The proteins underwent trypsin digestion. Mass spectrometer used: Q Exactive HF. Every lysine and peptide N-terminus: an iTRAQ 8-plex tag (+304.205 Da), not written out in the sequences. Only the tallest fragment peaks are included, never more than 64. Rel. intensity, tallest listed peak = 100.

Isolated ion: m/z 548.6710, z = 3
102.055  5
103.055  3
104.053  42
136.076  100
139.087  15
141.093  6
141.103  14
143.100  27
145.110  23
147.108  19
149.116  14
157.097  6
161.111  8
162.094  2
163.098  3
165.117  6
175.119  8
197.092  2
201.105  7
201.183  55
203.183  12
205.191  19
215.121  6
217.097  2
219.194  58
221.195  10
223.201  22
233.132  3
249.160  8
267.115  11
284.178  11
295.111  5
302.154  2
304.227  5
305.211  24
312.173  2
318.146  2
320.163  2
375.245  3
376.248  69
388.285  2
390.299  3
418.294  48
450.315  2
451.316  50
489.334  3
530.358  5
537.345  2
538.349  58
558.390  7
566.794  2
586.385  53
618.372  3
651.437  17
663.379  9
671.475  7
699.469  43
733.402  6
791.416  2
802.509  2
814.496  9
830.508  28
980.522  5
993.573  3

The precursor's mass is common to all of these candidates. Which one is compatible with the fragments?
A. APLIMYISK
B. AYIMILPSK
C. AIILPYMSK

Answer: A (APLIMYISK).

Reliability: 99%
Explained peaks: 136.08 is imm Y | 376.25 is b1 | 538.35 is y2 | 586.39 is b3 | 451.32 is y1 | 699.47 is b4 | 104.05 is imm M | 830.51 is b5 | 305.21 is whole tag | 651.44 is y3 | 267.12 is internal MY-CO | 814.50 is y4 | 671.48 is a4 | 558.39 is a3 | 295.11 is internal MY | 993.57 is b6 | 802.51 is a5